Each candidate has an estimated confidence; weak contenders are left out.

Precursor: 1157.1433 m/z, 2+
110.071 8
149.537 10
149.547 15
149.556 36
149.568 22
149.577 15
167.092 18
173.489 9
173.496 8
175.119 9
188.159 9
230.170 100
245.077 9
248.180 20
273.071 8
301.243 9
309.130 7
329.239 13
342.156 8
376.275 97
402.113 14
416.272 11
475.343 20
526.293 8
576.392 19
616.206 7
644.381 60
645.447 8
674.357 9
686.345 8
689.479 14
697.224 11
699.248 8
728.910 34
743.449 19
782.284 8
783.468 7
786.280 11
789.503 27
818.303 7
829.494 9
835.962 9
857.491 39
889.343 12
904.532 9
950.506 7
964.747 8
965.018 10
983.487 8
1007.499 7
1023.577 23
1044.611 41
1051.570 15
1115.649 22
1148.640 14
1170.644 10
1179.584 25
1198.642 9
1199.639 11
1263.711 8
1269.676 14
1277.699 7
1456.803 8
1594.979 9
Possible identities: {"(tmt)-VSLDVNH(cam)FAPEELTVK(tmt)": "90%"}
Explained intensity: 59%
Cleavages seen: 12 of 15
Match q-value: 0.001
Precursor neutral mass: 2312.272 Da
Order taken from the database: L3-D4, P10-E12
Ion assignments: {"110.071": "imm H", "230.170": "whole tag", "301.243": "a1", "309.130": "internal NH(cam)", "329.239": "b1", "342.156": "internal H(cam)F", "376.275": "y1", "416.272": "b2", "475.343": "y2", "576.392": "y3", "644.381": "b4", "689.479": "y4", "728.910": "y10^2", "743.449": "b5", "829.494": "a6", "857.491": "b6", "1023.577": "a7", "1044.611": "y7", "1051.570": "b7", "1115.649": "y8", "1148.640": "parent-NH3^2", "1170.644": "a8", "1198.642": "b8", "1199.639": "b8 13C", "1269.676": "b9", "1456.803": "y10"}

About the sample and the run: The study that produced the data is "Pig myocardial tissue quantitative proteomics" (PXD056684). Taxon: Sus scrofa domesticus. Recorded for this sample: strain: Large White; material: myocardial tissue. The protease used was trypsin. Fragmentation was carried out by HCD, with Orbitrap Fusion as the instrument.